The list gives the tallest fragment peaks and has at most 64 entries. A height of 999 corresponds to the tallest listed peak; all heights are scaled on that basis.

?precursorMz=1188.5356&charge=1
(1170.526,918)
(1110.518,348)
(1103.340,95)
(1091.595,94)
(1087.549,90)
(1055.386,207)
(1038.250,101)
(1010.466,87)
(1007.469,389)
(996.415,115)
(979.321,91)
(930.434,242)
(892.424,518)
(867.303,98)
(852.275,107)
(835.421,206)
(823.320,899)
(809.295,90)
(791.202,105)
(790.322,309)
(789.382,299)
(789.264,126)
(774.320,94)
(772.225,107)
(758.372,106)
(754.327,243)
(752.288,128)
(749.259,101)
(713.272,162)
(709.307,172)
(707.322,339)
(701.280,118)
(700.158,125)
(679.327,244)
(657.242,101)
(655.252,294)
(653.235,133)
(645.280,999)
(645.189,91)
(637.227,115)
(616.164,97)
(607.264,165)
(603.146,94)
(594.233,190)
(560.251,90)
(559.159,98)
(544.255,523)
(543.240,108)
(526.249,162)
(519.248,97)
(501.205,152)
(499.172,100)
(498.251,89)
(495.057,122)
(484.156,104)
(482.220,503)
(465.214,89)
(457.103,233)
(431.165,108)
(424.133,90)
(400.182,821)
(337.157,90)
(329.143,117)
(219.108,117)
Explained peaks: 482.220 y4 | 645.280 y5 | 758.372 y6 | 930.434 y8 | 431.165 b4 | 544.255 b5 | 707.322 b6 | 835.421 b7 | 892.424 b8 | 1007.469 b9 | 526.249 b5-H2O | 679.327 a6 | 1170.526 parent-H2O
Candidate: EETAIYKGDY
Match confidence: 0.99
Could also be: -
Mods: none
Chemical formula: C53H77N11O20
Calculated mass: 1187.5346 Da
Intensity explained: 39%
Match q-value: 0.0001
From protein: Probable E3 ubiquitin-protein ligase HERC3 (HERC3, Q15034)
Protein positions: 946-955
Species: Homo sapiens
Stretches of unproven order: T3-A4

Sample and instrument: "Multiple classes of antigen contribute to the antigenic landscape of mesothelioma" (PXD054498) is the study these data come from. The sample originates from Homo sapiens. The sample: material: pleural effusion cells; clinical group: epithelioid malignant pleural mesothelioma; extract: HLA class I peptides (W6/32 immunoprecipitation). No enzymatic digestion preceded the measurement of these peptides. MS used: Bruker Daltonics timsTOF series.